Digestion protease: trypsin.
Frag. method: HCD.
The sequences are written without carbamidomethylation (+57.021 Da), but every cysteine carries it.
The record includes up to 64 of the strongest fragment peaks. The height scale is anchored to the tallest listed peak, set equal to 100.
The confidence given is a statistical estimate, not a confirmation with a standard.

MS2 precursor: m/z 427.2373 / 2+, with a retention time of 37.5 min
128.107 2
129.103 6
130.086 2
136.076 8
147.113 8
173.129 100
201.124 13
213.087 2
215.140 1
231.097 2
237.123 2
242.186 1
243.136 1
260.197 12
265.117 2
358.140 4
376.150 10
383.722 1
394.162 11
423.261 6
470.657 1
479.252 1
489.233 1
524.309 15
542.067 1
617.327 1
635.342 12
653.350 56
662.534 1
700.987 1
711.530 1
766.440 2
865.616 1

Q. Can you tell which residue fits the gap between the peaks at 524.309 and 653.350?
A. Spacing 129.041 -> glutamine (Q) with deamidation, residue mass 129.043.

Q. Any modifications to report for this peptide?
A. Yes, it bears deamidation on Q3.

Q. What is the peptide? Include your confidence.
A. SLQ(+0.98)TYLK (0.99)

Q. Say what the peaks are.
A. y1+ at 147.113 | y2+ at 260.197 | y3+ at 423.261 | y4+ at 524.309 | y5+ at 653.350 | y6+ at 766.440 | y6++ at 383.722 | b2+ at 201.124 | y1-H2O+ at 129.103 | y1-NH3+ at 130.086 | y2-H2O+ at 242.186 | y5-H2O+ at 635.342 | a2+ at 173.129 | Q(+0.98)T-H2O internal at 213.087 | LQ(+0.98)-CO internal at 215.140 | Q(+0.98)T internal at 231.097 | TY-CO internal at 237.123 | LQ(+0.98) internal at 243.136 | TY internal at 265.117 | Q(+0.98)TY-H2O internal at 376.150 | Q(+0.98)TY internal at 394.162 | immonium Y at 136.076

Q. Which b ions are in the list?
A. b2.